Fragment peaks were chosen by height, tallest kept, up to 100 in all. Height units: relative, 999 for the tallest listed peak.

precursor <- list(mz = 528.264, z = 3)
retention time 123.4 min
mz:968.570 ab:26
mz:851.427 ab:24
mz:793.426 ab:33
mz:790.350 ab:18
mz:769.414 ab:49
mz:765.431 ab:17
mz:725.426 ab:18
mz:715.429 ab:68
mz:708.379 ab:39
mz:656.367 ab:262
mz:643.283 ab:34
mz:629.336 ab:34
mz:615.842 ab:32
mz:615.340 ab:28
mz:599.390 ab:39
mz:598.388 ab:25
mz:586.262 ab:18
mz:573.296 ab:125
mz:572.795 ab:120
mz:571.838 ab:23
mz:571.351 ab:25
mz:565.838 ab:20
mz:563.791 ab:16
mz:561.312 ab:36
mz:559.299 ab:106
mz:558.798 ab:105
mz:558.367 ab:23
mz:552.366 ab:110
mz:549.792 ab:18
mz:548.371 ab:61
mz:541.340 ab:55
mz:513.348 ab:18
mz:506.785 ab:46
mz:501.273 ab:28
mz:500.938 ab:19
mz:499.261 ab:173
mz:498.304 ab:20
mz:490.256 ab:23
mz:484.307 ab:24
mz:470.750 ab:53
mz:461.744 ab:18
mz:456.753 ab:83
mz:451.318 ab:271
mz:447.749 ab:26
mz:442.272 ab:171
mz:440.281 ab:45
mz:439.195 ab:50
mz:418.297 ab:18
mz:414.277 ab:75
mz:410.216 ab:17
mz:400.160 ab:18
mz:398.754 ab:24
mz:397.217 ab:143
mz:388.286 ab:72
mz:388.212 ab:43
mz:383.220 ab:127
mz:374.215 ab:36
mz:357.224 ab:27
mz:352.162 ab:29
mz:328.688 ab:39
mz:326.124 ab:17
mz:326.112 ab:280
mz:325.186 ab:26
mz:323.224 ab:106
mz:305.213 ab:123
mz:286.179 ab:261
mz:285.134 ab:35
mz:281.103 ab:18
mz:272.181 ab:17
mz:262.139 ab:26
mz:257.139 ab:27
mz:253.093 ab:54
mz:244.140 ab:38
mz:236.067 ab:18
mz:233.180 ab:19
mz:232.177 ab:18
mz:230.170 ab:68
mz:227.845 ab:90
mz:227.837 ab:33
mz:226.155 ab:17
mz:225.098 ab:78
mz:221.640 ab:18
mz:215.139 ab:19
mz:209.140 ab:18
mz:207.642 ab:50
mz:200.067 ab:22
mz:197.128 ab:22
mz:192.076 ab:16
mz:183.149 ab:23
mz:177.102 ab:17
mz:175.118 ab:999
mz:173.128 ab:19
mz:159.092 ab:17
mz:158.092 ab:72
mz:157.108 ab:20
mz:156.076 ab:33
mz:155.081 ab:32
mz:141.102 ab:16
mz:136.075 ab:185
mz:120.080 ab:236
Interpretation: [TMTpro]-HVDHFGFIC[Trioxidation]R, 90%
Mods: a TMTpro tag on the N-terminus and trioxidation on C9; Elemental formula: C64[13C]7H104N18[15N]2O19S; Bond coverage: 9 of 9; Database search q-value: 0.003
Identified fragments:
* 120.080 = immonium F
* 157.108 = y1-H2O
* 158.092 = y1-NH3
* 175.118 = y1
* 221.640 = b1^2
* 225.098 = internal-DH-CO
* 253.093 = internal-DH
* 257.139 = internal-HF-CO
* 285.134 = internal-HF
* 305.213 = whole tag
* 326.112 = y2
* 328.688 = b3^2
* 352.162 = internal-VDH
* 388.212 = b4-H2O^2
* 397.217 = b4^2
* 400.160 = internal-DHF
* 414.277 = a1
* 439.195 = y3
* 442.272 = b1
* 461.744 = b5-H2O^2
* 470.750 = b5^2
* 490.256 = b6-H2O^2
* 499.261 = b6^2
* 513.348 = a2
* 541.340 = b2
* 563.791 = b7-H2O^2
* 572.795 = b7^2
* 573.296 = b7^2 iso1
* 586.262 = y4
* 629.336 = b8^2
* 643.283 = y5
* 656.367 = b3
* 765.431 = a4
* 790.350 = y6
* 793.426 = b4

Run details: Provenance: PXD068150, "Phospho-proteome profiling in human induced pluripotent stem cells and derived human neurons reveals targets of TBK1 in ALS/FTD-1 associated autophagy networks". The sample under study is from Homo sapiens. Conditions of this sample: method: TMTpro 18-plex, Orbitrap HCD MS2. The digesting enzyme was trypsin. Method used for fragmentation: HCD.